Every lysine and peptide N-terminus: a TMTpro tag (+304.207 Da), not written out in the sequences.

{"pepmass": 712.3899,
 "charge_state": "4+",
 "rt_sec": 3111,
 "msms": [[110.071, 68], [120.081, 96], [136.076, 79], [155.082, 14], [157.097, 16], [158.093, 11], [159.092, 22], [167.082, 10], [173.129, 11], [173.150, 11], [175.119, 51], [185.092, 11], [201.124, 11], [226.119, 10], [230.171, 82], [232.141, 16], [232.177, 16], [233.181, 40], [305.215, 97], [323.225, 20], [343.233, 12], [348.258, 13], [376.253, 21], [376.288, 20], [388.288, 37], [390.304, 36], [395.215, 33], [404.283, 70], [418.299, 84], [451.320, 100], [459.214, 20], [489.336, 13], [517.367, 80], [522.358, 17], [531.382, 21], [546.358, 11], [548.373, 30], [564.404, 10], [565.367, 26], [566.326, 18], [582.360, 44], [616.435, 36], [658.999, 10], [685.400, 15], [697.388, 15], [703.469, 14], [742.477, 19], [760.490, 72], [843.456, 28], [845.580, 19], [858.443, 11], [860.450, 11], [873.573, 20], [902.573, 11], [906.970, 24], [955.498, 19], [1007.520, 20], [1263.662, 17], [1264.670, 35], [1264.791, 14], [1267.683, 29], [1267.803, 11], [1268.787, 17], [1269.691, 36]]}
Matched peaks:
H immonium 110.071
y1-NH3 158.093
W immonium 159.092
y1 175.119
tag ion 305.215
a1 376.288
y3-CH4SO 395.215
b1 404.283
y3 459.214
b2 517.367
b3 616.435
int. KDH 685.400
b4 703.469
b5-H2O 742.477
b5 760.490
a6 845.580
b6 873.573
Candidates:
  VLVSGLPPSGSWQDLKDHM[Oxidation]R 90%
Elemental formula: C114[13C]14H206N30[15N]4O36S; Calculated monoisotopic mass: 2845.5406 Da; Backbone bonds with an ion: 8 of 19; Source protein: Serine/arginine-rich splicing factor 9 (SRSF9, Q13242); Residues: 113-132; Stretches of unproven order: P7-D17, H18-M19

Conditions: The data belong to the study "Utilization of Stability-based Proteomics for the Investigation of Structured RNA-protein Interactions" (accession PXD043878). Sample species: Homo sapiens. Conditions of this sample: strain: LNCaP; material: nuclear lysate. The digesting enzyme was trypsin. Mass spectrometer Orbitrap Exploris 480, fragmentation HCD.